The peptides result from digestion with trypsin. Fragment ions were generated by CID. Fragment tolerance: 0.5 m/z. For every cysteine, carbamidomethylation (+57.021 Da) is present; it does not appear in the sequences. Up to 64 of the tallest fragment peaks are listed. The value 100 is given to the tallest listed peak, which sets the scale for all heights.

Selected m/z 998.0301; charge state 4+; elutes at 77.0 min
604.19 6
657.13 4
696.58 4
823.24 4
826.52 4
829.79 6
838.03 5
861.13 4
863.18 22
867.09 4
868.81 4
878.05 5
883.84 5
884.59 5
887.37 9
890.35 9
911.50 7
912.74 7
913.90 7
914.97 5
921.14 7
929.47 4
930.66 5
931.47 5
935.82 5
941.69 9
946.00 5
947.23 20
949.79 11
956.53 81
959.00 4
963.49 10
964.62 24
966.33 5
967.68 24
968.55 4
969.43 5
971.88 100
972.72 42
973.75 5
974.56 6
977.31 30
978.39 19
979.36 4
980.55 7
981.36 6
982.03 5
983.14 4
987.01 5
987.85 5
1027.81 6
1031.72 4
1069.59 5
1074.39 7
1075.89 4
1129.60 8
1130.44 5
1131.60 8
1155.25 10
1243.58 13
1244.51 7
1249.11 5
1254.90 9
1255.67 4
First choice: not identified
Neutral mass: 3988.091 Da